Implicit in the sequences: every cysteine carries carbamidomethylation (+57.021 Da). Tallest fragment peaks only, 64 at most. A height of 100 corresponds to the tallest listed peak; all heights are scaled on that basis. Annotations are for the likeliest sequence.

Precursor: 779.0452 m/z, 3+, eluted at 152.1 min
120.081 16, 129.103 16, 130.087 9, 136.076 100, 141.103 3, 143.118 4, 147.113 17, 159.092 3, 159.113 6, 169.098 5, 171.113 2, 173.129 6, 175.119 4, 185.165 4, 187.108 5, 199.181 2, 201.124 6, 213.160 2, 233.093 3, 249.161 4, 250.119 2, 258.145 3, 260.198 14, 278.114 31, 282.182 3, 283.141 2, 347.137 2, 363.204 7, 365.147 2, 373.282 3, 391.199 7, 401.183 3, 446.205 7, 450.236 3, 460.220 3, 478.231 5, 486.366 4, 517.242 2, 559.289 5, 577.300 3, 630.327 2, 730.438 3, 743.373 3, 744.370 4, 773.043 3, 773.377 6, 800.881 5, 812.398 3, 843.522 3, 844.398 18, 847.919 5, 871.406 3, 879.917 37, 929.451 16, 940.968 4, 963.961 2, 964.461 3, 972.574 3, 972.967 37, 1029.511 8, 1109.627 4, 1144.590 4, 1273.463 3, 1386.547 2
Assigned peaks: [(147.113, "y(1) +K"), (260.198, "y(2) +I"), (373.282, "y(3) +I"), (486.366, "y(4) +L"), (730.438, "y(6) +ED"), (843.522, "y(7) +I"), (1109.627, "y(9) +HE"), (743.373, "y(12)²⁺ +DNM[Oxidation]"), (800.881, "y(13)²⁺ +D"), (844.398, "y(14)²⁺ +S"), (879.917, "y(15)²⁺ +A"), (929.451, "y(16)²⁺ +V"), (972.967, "y(17)²⁺ +S"), (1029.511, "y(18)²⁺ +L"), (278.114, "b(3) +GGY"), (391.199, "b(4) +L"), (478.231, "b(5) +S"), (577.300, "b(6) +V"), (129.103, "y(1)-H2O"), (130.087, "y(1)-NH3"), (812.398, "y(14)-CH4SO²⁺"), (847.919, "y(15)-CH4SO²⁺"), (871.406, "y(15)-NH3²⁺"), (940.968, "y(17)-CH4SO²⁺"), (963.961, "y(17)-H2O²⁺"), (964.461, "y(17)-NH3²⁺"), (460.220, "b(5)-H2O"), (559.289, "b(6)-H2O"), (630.327, "b(7)-H2O"), (250.119, "a(3)"), (363.204, "a(4)"), (450.236, "a(5)"), (773.043, "precursor-H2O³⁺"), (773.377, "precursor-NH3³⁺"), (143.118, "internal-VA-CO"), (159.113, "internal-SV-CO"), (169.098, "internal-SV-H2O"), (171.113, "internal-VA"), (173.129, "internal-LS-CO"), (187.108, "internal-SV"), (201.124, "internal-LS"), (258.145, "internal-SVA"), (136.076, "immonium Y")]
Rank 1: GGYLSVASDDNM[Oxidation]HEIEDLIIK
Confidence: near certain
Explained intensity: 84%
Bonds covered: 14 of 20
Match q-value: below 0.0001
Order taken from the database: G1-Y3, D10-M12, H13-E14, E16-D17

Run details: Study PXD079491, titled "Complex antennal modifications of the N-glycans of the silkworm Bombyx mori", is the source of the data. Species sampled: Bombyx mori. Silkworm proteins, HILIC-enriched and trypsin-digested in solution (or gel bands in-gel digested), run on an Ultimate 3000 nano-HPLC with PepMap precolumn and a Q Exactive HF by LC-MS/MS. The sample: extract: HILIC glycopeptide enrichment, trypsin in-solution digest. Protease for the digest: trypsin. Instrument: Q Exactive HF; fragmentation: HCD.